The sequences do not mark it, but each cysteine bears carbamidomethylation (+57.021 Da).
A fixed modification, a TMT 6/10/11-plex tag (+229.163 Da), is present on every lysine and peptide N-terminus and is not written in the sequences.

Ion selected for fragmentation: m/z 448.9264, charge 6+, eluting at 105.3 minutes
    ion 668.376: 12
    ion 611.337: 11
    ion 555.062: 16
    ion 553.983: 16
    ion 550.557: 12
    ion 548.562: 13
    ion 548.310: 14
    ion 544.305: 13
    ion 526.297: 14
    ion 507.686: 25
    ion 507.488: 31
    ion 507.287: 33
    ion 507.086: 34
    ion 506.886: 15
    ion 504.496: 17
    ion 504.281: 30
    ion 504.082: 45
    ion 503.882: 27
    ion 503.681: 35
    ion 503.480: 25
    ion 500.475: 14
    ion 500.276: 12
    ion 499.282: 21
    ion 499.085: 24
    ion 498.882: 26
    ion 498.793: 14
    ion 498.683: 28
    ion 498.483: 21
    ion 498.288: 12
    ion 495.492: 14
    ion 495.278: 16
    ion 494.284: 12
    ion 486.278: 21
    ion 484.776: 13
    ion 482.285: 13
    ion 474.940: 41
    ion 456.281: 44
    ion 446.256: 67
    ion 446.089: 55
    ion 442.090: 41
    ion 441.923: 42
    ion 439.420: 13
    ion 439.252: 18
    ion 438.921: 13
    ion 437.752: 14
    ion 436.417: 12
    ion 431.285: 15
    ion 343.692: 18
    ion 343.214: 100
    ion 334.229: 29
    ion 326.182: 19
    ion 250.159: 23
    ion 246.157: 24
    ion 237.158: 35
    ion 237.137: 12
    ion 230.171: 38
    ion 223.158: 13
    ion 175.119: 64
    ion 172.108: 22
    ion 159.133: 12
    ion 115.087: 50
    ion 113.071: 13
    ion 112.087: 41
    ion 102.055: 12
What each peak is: 175.119 [y1], 246.157 [y2], 172.108 [y3(2+)], 250.159 [y4(2+)], 474.940 [y11(3+)], 237.158 [b2(2+)], 507.287 [b7(2+)], 326.182 [y3-17], 482.285 [y4-17], 456.281 [b2-17], 498.288 [b7-18(2+)], 446.089 [precursor-17(6+)], 102.055 [immonium E], 112.087 [immonium R-17], 230.171 [intact tag], 446.256 [precursor-17(6+) iso1], 498.793 [b7-18(2+) iso1]
Best match: SRPETGRPRPKGPEGERPAR
Chance of being right: 90%
Calculated monoisotopic mass: 2687.5098 Da
Mass error: +1.9 ppm
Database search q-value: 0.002
Observed mass: 2687.515 Da
Stretches of unproven order: S1-R2, P3-R7, P8-R9, P10-E16

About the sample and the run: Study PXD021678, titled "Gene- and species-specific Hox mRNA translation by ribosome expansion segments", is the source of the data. The biological source of the sample is Mus musculus. Recorded for this sample: strain: C3H/10T1/2; material: cell lysate; extract: 4xS1m aptamer RNA pulldown, RNase A eluate. Enzyme used for proteolysis: trypsin. These are HCD spectra acquired on LTQ Orbitrap Elite.